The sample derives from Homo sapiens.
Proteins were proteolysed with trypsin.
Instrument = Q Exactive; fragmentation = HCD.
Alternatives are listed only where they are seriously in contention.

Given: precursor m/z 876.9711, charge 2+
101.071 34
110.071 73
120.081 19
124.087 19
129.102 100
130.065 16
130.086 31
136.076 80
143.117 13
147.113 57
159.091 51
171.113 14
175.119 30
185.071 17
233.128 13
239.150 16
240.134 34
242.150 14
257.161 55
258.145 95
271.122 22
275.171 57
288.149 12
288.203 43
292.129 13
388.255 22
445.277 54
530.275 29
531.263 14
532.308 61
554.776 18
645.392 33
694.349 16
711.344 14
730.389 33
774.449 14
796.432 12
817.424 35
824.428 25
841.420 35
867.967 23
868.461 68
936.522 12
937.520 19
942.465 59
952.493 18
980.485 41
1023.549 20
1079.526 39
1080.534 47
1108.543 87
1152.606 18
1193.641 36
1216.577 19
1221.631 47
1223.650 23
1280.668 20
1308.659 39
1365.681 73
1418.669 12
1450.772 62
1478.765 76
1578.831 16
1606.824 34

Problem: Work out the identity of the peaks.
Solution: [(147.113, "y1 +K"), (275.171, "y2 +Q"), (388.255, "y3 +L"), (445.277, "y4 +G"), (532.308, "y5 +S"), (645.392, "y6 +L"), (936.522, "y8 +YQ"), (1023.549, "y9 +S"), (288.149, "b2 +MR"), (530.275, "b4 +LE"), (730.389, "b6 +SL"), (817.424, "b7 +S"), (980.485, "b8 +Y"), (1108.543, "b9 +Q"), (554.776, "b9²⁺"), (1221.631, "b10 +L"), (1308.659, "b11 +S"), (1365.681, "b12 +G"), (1478.765, "b13 +L"), (1606.824, "b14 +Q"), (129.102, "y1-H2O"), (130.086, "y1-NH3"), (257.161, "y2-H2O"), (258.145, "y2-NH3"), (271.122, "b2-NH3"), (952.493, "a8"), (1193.641, "a10"), (1280.668, "a11"), (1450.772, "a13"), (1578.831, "a14"), (867.967, "parent-H2O²⁺"), (868.461, "parent-NH3²⁺"), (143.117, "int. GL-CO"), (171.113, "int. GL"), (242.150, "int. QL"), (292.129, "int. YQ"), (101.071, "immonium Q"), (136.076, "immonium Y")]

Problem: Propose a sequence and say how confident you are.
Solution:
  MRLESLSYQLSGLQK 99%

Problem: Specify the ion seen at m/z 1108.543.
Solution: The signal at m/z 1108.543 corresponds to b9, namely the first 9 residues (MRLESLSYQ), charge 1+.

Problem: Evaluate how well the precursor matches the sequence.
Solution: The theoretical value, m/z 876.9693, yields a relative error of +2.1 ppm.